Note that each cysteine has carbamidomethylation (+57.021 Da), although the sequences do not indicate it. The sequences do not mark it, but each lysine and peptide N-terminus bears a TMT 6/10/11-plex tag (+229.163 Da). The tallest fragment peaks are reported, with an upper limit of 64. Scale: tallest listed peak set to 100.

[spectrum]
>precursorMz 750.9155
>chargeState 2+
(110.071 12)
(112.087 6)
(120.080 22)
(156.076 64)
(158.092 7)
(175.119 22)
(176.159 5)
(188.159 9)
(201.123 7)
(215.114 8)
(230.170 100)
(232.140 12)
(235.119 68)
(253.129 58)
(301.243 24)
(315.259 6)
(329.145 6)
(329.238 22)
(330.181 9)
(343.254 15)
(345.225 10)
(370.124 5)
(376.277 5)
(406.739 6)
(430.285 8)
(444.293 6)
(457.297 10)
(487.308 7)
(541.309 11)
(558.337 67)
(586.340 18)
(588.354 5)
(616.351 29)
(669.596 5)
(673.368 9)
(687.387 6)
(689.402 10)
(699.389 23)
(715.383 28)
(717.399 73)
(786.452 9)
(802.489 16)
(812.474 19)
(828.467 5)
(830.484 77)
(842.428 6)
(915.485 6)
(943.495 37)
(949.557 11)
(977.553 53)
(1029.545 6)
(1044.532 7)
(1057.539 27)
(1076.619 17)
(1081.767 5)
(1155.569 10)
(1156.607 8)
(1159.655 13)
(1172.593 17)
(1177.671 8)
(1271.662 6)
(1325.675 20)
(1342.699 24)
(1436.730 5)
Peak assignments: 112.087 = immonium R-NH3, 158.092 = y1-NH3, 175.119 = y1, 215.114 = y2-NH3, 230.170 = whole tag, 232.140 = y2, 301.243 = a1, 329.145 = int(DNV), 329.238 = b1, 345.225 = y3, 444.293 = y4, 457.297 = b2, 541.309 = y5-NH3, 558.337 = y5, 586.340 = b3, 673.368 = y6, 687.387 = a4, 715.383 = b4, 786.452 = y7, 828.467 = b5, 915.485 = y8, 943.495 = b6, 1029.545 = a7, 1044.532 = y9, 1057.539 = b7, 1155.569 = y10-NH3, 1156.607 = b8, 1172.593 = y10
Best candidate: VQEEIDNVIGR
Match probability: 99%
PTMs: only the fixed ones; Calculated monoisotopic mass: 1499.8147 Da; Explained intensity: 41%; Backbone bonds with an ion: 10 of 10; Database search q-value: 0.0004; Order not fixed by the main ion series: none

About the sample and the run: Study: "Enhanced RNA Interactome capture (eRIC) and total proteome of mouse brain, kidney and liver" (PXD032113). Sampled organism(s): Mus musculus. Ex vivo enhanced RNA interactome capture (eRIC) was used to define the RNA-bound proteomes of mouse brain, kidney and liver, comparing UV-crosslinked organ cryosections with non-crosslinked controls and with the total proteome input. Organ cryosections UV-crosslinked (254 nm) or not, lysed, poly(A) RNPs captured on LNA2.T beads and RNase-eluted; SP3 digestion, TMT10plex labelling, high-pH fractionation; nano-LC C18 on Orbitrap Fusion Lumos, positive DDA. Sample conditions: strain: C57BL/6J; genotype: wild type. The proteins underwent trypsin digestion. Data acquired on Orbitrap Fusion Lumos.